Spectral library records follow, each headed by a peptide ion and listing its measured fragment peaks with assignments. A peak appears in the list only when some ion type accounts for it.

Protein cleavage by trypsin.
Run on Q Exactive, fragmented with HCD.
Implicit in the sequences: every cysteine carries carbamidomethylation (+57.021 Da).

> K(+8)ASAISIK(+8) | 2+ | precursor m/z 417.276
137.117	100 [y1-H2O]
155.127	44 [y1]
268.213	6 [y2]
355.242	14 [y3]
408.271	10 [precursor-H2O^2]
626.397	17 [y6]
697.436	24 [y7]
Chance of being right: 99%

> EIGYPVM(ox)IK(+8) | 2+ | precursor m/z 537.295
102.056	8 [a1]
136.076	100 [Y immonium]
137.117	6 [y1-H2O]
143.118	6 [internal IG-CO]
155.127	5 [y1]
169.134	8 [internal PV-CO]
171.113	3 [internal IG]
197.129	34 [internal PV]
215.139	68 [a2]
225.124	15 [b2-H2O]
243.134	8 [b2]
268.212	2 [y2]
282.145	7 [b3-H2O]
300.155	5 [b3]
306.188	11 [y5^2]
344.164	26 [internal PVM(ox)]
351.248	9 [y3-CH4SO]
415.247	14 [y3]
417.213	5 [internal GYPV]
457.250	6 [internal PVM(ox)I]
514.316	6 [y4]
547.370	33 [y5-CH4SO]
611.369	46 [y5]
767.457	10 [y7-CH4SO]
831.454	14 [y7]
Chance of being right: 99%

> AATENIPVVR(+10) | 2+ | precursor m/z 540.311
102.056	9 [E immonium]
115.087	19 [a2]
143.082	17 [b2]
185.128	46 [y1]
226.120	11 [b3-H2O]
244.130	9 [b3]
284.196	11 [y2]
345.141	15 [internal TEN]
383.263	7 [y3]
480.318	100 [y4]
593.402	16 [y5]
707.445	39 [y6]
836.490	16 [y7]
937.534	13 [y8]
Chance of being right: 99%

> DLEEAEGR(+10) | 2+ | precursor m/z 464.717
102.055	13 [E immonium]
183.078	2 [internal EA-H2O]
185.128	20 [y1]
201.088	5 [internal EA]
201.124	100 [a2]
229.119	17 [b2]
241.082	3 [internal EE-H2O]
242.149	25 [y2]
259.093	4 [internal EE]
371.194	7 [y3]
442.229	20 [y4]
553.265	4 [y5-H2O]
571.272	20 [y5]
682.301	7 [y6-H2O]
700.314	30 [y6]
Chance of being right: 99%

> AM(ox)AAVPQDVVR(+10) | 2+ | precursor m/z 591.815
101.071	11 [Q immonium]
155.082	21 [b2-CH4SO]
185.128	50 [y1]
219.080	56 [b2]
290.117	51 [b3]
361.155	37 [b4]
383.263	15 [y3]
389.184	13 [internal M(ox)AAV]
723.400	100 [y6]
893.516	19 [y8]
964.531	53 [y9]
Chance of being right: 99%